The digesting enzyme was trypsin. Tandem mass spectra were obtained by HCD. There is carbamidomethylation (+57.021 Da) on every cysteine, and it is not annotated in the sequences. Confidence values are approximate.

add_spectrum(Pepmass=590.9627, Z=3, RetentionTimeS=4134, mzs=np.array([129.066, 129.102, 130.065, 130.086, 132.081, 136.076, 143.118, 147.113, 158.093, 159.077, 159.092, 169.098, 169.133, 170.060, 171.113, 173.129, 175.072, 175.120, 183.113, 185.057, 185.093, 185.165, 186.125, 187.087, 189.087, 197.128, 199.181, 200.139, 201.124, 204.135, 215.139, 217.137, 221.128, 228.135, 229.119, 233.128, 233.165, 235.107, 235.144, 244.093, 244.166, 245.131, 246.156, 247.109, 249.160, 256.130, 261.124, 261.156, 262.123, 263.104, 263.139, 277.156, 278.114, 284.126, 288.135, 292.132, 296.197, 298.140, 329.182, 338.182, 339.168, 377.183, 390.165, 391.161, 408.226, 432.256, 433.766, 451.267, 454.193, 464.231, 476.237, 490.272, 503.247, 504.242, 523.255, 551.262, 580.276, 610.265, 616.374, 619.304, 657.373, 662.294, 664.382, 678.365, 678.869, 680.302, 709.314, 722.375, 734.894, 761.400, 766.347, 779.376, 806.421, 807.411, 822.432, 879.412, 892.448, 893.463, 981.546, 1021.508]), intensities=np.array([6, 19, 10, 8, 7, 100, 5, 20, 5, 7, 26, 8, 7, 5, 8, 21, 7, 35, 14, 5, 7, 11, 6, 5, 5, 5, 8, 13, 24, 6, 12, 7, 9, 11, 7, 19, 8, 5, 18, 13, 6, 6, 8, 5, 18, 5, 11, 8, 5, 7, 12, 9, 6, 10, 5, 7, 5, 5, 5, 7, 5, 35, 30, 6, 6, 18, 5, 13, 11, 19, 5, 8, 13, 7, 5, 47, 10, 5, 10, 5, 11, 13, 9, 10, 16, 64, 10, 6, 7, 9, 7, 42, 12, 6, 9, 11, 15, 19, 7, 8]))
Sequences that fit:
  VYNIPYEIVESSMAR, probability 99%
Formula: C79H123N19O25S | Calculated mass: 1769.8658 Da | Precursor mass error: +0.3 ppm | Backbone bonds with an ion: 11 of 14 | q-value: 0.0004 | Neutral mass: 1769.866 Da
Ions assigned: 175.120 = y1, 246.156 = y2, 464.231 = y4, 551.262 = y5, 680.302 = y6, 779.376 = y7, 892.448 = y8, 1021.508 = y9, 263.139 = b2, 377.183 = b3, 490.272 = b4, 879.412 = b7, 158.093 = y1-NH3, 662.294 = y6-H2O, 245.131 = b2-H2O, 235.144 = a2, 390.165 = PYE internal, 136.076 = imm(Y)